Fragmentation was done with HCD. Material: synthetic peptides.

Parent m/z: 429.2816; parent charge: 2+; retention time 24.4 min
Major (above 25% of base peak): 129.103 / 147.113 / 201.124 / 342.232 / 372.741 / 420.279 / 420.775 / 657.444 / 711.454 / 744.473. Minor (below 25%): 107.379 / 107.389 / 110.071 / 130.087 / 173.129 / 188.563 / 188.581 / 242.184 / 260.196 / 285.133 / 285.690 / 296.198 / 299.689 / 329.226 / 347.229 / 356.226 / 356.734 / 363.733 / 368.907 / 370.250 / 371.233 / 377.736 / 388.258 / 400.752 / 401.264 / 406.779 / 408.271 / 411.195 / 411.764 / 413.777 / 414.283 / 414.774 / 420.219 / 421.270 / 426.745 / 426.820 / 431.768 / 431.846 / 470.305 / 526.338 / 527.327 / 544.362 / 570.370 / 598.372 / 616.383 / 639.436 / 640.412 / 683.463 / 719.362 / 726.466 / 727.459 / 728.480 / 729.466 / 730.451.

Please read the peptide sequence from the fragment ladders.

The precursor, m/z 429.2816 with charge state 2+, has neutral mass 856.549 Da.

y series, C-terminal end first, starting from the mass of water plus a proton (19.018):
y1 147.113: +128.095 = K
y2 260.196: +113.083 = L/I
y3 388.258: +128.062 = Q
y4 544.362: +156.104 = R
y5 657.444: +113.082 = L/I
y6 744.473: +87.029 = S
Between the last y ion and the whole peptide (MH+): 113.08 = L/I

b ions read from the N-terminal end; the starting point is a proton (1.007):
b2 201.124: +200.117 = perhaps L/I + S, or T + V (order unknown)
b4 470.305: +269.181 = perhaps L/I + R (order unknown)
b5 598.372: +128.067 = Q
b6 711.454: +113.082 = L/I
Subtract the last b ion from the whole peptide (MH+, less water): 128.09 = K

The peptide assignment is ISIRQLK, for which the calculated mass is 856.549 Da. Caveat: nothing in these steps tells L from I.

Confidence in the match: very strong, 99%
Labelled peaks: 129.103 -> y1-H2O, 130.087 -> y1-NH3, 147.113 -> y1, 173.129 -> a2, 201.124 -> b2, 260.196 -> y2, 296.198 -> b3-H2O, 299.689 -> b5²⁺, 329.226 -> y5²⁺, 347.229 -> b6-H2O²⁺, 356.226 -> b6²⁺, 363.733 -> y6-H2O²⁺, 371.233 -> y3-NH3, 372.741 -> y6²⁺, 388.258 -> y3, 420.279 -> p-H2O²⁺, 420.775 -> p-NH3²⁺, 470.305 -> b4, 527.327 -> y4-NH3, 544.362 -> y4, 570.370 -> a5, 598.372 -> b5, 640.412 -> y5-NH3, 657.444 -> y5, 683.463 -> a6, 711.454 -> b6, 726.466 -> y6-H2O, 727.459 -> y6-NH3, 744.473 -> y6